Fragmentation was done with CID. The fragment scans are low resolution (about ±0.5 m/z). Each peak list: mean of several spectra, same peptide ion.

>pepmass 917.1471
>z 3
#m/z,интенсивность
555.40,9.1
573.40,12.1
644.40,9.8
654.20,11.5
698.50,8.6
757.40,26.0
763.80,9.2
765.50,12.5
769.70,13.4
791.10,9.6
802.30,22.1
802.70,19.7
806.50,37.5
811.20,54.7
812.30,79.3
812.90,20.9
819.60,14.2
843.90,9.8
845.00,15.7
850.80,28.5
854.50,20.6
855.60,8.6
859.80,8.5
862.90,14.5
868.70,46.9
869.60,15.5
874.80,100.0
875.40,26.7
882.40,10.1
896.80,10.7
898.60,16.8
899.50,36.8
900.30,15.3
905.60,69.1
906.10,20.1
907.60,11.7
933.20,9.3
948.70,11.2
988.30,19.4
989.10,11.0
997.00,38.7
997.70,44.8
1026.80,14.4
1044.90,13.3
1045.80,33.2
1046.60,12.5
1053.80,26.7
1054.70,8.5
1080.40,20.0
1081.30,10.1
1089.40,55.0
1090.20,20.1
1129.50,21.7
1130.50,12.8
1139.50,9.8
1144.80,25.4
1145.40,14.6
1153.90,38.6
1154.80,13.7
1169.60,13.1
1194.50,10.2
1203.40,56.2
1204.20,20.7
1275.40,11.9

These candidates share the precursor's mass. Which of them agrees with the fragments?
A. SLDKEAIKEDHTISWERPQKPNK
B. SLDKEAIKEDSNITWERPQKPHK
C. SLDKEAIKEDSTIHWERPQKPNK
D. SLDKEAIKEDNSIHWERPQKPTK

(D)
Matches among the b and y ions: 12 for A, 13 for B, 12 for C and 21 for D.

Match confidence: 0.99
Annotation: b5 at 573.40; b6 at 644.40; y6 at 698.50; b7 at 757.40; b14(2+) at 791.10; y13(2+) at 811.20; y20(3+) at 812.30; y7 at 854.50; y7 M+1 at 855.60; y14(2+) or b22(3+) at 868.70; y15(2+) at 933.20; b16(2+) at 948.70; y16(2+) at 997.00; b17(2+) at 1026.80; y17(2+) at 1053.80; y18(2+) at 1089.40; b10 at 1129.50; b10 M+1 at 1130.50; y19(2+) at 1153.90; y9 at 1169.60; b20(2+) at 1203.40; y21(2+) at 1275.40